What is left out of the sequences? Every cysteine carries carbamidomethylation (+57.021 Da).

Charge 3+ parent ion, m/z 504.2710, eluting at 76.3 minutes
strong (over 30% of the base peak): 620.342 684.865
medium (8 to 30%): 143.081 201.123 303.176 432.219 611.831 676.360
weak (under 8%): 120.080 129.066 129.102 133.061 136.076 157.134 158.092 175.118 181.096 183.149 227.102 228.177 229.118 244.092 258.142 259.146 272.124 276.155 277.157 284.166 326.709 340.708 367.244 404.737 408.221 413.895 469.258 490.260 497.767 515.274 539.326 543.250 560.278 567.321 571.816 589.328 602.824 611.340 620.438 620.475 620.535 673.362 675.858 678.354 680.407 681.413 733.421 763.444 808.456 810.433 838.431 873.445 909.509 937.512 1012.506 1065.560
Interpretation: (carb)-VEPLRAELQEGAR [high, 90%]
Molecular formula: C63H107N21O22; Error: +0.8 ppm; Matched intensity: 75%; Species: Homo sapiens; Measured neutral mass: 1509.791 Da
Fragment annotation:
129.066: internal GA
143.081: b1
158.092: y1-17
175.118: y1
227.102: internal EP
272.124: b2
303.176: y3
367.244: internal PLR
413.895: y11^3
432.219: y4
515.274: y9^2
543.250: y5-17
560.278: y5
567.321: internal PLRAE
571.816: y10^2
611.340: y11-18^2
611.831: y11-17^2
620.342: y11^2
673.362: y6
675.858: y12-18^2
676.360: y12-18^2 M+1
680.407: internal PLRAEL
684.865: y12^2
873.445: y8
1012.506: y9-17

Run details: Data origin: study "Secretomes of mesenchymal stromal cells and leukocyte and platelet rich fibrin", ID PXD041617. The biological source of the sample is Homo sapiens. Conditions of this sample: material: L-PRF conditioned medium; extract: conditioned medium, 3 kDa ultrafiltration. The digestion used trypsin. For these measurements the instrument was LTQ Orbitrap Elite and fragmentation was done by HCD.